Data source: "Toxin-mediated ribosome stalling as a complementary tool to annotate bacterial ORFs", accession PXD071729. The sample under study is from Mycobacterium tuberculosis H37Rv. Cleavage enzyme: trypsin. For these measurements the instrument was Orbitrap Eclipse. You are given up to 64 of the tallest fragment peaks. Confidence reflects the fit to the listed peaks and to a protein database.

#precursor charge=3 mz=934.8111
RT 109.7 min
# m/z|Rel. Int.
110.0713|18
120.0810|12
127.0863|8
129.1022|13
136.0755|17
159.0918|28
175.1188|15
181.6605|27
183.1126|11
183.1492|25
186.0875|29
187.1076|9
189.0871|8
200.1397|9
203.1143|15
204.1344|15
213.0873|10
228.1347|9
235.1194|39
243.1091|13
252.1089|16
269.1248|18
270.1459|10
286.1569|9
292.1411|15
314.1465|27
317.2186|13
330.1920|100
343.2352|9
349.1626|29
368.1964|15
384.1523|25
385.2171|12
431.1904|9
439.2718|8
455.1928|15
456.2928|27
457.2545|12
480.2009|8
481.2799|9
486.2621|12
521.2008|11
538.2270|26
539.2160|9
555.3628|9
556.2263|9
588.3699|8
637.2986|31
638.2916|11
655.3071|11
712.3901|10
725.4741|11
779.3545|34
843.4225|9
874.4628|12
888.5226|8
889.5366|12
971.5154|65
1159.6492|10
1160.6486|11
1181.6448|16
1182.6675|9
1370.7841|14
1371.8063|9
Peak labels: 110.0713 -> imm. H, 120.0810 -> imm. F, 129.1022 -> y1-H2O+, 159.0918 -> imm. W, 186.0875 -> b3+, 187.1076 -> y2-NH3+, 204.1344 -> y2+, 243.1091 -> GGQ internal, 269.1248 -> PGN internal, 314.1465 -> b4+, 317.2186 -> y3+, 349.1626 -> PHN internal, 384.1523 -> PGND internal, 431.1904 -> PAFD internal, 480.2009 -> MPHN internal, 486.2621 -> y10++, 588.3699 -> y6+, 843.4225 -> b8+, 874.4628 -> y9+, 971.5154 -> y10+, 1181.6448 -> y12+
Putative peptide: AGGQVWLMPHNPAFDPIPGNDATVLGK
Certainty: highly likely, 90%
Could also be: nothing close
Modifications: none
Formula: C127H192N34O36S
Error: +5.5 ppm
Matched intensity: 36%
Bonds covered: 9 of 26
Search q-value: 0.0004
From protein: LexA repressor (lexA, P9WHR7)
Residues: 202-228
Protein's organism: Mycobacterium tuberculosis